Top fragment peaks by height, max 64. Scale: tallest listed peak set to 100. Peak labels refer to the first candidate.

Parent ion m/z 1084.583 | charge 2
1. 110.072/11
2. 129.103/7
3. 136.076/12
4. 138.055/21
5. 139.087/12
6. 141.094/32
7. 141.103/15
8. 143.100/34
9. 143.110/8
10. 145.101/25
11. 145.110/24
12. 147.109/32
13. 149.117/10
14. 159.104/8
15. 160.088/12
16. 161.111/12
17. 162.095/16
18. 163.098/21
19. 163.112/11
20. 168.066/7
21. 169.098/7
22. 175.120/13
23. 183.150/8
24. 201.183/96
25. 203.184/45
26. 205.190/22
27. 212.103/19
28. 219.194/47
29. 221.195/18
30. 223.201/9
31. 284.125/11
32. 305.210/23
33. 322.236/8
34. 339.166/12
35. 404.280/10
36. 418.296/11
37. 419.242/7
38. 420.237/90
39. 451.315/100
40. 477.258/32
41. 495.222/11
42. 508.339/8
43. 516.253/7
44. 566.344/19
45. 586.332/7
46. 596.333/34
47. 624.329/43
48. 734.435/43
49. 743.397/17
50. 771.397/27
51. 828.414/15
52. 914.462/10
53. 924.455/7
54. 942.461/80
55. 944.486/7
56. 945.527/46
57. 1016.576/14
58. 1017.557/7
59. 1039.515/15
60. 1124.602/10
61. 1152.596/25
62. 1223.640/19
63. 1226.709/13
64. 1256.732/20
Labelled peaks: 451.32: y1+ | 566.34: y2+ | 734.44: y4+ | 945.53: y6+ | 1016.58: y7+ | 1226.71: y9+ | 420.24: b1+ | 477.26: b2+ | 624.33: b3+ | 771.40: b4+ | 828.41: b5+ | 942.46: b6+ | 1039.52: b7+ | 1152.60: b8+ | 1223.64: b9+ | 924.46: b6-H2O+ | 596.33: a3+ | 743.40: a4+ | 914.46: a6+ | 1124.60: a8+ | 141.10: int AP-CO | 169.10: int AP | 212.10: int NP | 284.13: int PAD | 495.22: int PNPAD | 305.21: cleaved tag
Possible sequences:
1) [+304.2054]-DGFFGNPLAPNPADK[+304.2054] (99%)
Monoisotopic mass: 2167.1523 Da; Bond coverage: 12 of 14; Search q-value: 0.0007; Protein: Laminin subunit gamma-1 (LAMC1, P11047); Protein's organism: Homo sapiens; Measured neutral mass: 2167.151 Da; Residues whose order the peaks leave open: P10-N11, P12-A13

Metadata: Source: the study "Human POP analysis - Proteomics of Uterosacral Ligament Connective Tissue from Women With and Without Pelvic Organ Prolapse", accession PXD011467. Organism: Homo sapiens. Digestion enzyme: trypsin. Tandem mass spectra were obtained on Q Exactive.